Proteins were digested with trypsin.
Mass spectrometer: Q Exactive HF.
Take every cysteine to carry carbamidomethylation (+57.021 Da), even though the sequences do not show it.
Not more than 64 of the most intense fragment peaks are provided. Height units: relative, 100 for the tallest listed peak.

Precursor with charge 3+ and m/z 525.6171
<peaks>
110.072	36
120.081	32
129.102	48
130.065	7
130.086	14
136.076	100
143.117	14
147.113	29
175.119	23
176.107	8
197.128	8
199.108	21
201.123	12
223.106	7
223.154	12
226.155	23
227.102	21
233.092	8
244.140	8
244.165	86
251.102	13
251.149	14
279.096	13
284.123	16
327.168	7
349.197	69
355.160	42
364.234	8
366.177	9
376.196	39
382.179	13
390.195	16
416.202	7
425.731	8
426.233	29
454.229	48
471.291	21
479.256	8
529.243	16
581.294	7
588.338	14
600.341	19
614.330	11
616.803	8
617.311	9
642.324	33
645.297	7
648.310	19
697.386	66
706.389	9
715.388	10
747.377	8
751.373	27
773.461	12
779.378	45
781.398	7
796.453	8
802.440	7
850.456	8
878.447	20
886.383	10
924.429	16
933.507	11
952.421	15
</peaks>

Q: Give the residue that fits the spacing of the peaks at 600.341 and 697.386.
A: The gap is 97.045, which matches proline (P), residue mass 97.053.

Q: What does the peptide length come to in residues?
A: It contains 14 residues.

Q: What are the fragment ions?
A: [(110.072, "imm. H"), (129.102, "y1-H2O"), (130.086, "y1-NH3"), (136.076, "imm. Y"), (147.113, "y1"), (197.128, "internal VP"), (199.108, "internal PE-CO"), (223.154, "internal IH-CO"), (226.155, "y2-H2O"), (227.102, "internal PE"), (244.165, "y2"), (251.102, "a2"), (251.149, "internal IH"), (279.096, "b2"), (284.123, "internal PEG"), (349.197, "y7++"), (355.160, "internal PEGA"), (364.234, "internal IHI"), (366.177, "internal DIH"), (390.195, "b6++"), (454.229, "internal PEGAV"), (471.291, "y5"), (479.256, "b8-H2O++"), (529.243, "b4"), (581.294, "b10++"), (600.341, "y6"), (614.330, "a5"), (616.803, "b11++"), (617.311, "b11++ M+1"), (642.324, "b5"), (697.386, "y7"), (706.389, "y13++"), (779.378, "b6"), (796.453, "y8"), (850.456, "a7"), (878.447, "b7"), (933.507, "y9")]

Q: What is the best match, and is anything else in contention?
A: {"YDIHIHVPEGAVPK": 0.99}

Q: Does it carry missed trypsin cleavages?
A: Zero missed sites.

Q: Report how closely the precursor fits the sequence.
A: The theoretical value, m/z 525.6157, yields a relative error of +2.7 ppm.

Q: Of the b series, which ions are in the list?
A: b2, b4, b5, b6, b7, b10 and b11.

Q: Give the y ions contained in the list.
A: y1, y2, y5, y6, y7, y8, y9 and y13.